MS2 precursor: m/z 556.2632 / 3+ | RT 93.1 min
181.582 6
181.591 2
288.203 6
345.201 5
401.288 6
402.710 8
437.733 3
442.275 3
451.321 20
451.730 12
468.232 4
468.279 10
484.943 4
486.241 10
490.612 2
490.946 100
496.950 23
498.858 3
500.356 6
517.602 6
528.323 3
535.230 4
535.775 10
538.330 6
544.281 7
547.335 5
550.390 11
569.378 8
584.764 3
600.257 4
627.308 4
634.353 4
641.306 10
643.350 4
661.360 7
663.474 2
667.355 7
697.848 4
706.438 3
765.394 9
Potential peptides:
  (+304.21)-YPS(+79.97)MHS(+79.97)VILR, firm, 99%
PTMs: a TMTpro tag on the N-terminus, phosphorylation on S3 and phosphorylation on S6
Elemental formula: C62[13C]7H114N16[15N]2O23P2S
Bond coverage: 7 of 9
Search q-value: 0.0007
Source protein: Asparagine-rich protein (PF3D7_1455700, Q8IKS1)
Residues: 677-686
Taxon: Plasmodium falciparum
Annotated peaks:
181.582 6 unknown
181.591 2 unknown
288.203 6 y2
345.201 5 unknown
401.288 6 y3
402.710 8 y6 2+
437.733 3 unknown
442.275 3 unknown
451.321 20 unknown
451.730 12 b5-H3PO4 2+
468.232 4 y7 2+
468.279 10 b1
484.943 4 unknown
486.241 10 unknown
490.612 2 unknown
490.946 100 unknown
496.950 23 unknown
498.858 3 unknown
500.356 6 y4
517.602 6 unknown
528.323 3 unknown
535.230 4 b6-H3PO4 2+
535.775 10 unknown
538.330 6 unknown
544.281 7 unknown
547.335 5 unknown
550.390 11 unknown
569.378 8 y5-H3PO4
584.764 3 b7-H3PO4 2+
600.257 4 y9 2+
627.308 4 unknown
634.353 4 b3-H3PO4
641.306 10 b8-H3PO4 2+
643.350 4 unknown
661.360 7 unknown
663.474 2 unknown
667.355 7 y5
697.848 4 b9-H3PO4 2+
706.438 3 y6-H3PO4
765.394 9 b4-H3PO4

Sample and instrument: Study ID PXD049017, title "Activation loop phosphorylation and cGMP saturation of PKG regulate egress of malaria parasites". Sample organism: Plasmodium falciparum 3D7. Sample details: strain: 3D7; material: schizonts; treatment: compound 2 for 2 h then washout for 15 min; extract: phosphopeptides (SMOAC TiO2 and Fe-NTA), high pH reversed-phase fraction; tmt mix: PKG-GFP control, pkg T695A and pkg T695E lines (rapamycin treated), 3 biological x 2 technical replicates; fraction: 4. Proteolysis was carried out with trypsin. The measurements used Orbitrap Eclipse as the mass spectrometer and CID for fragmentation.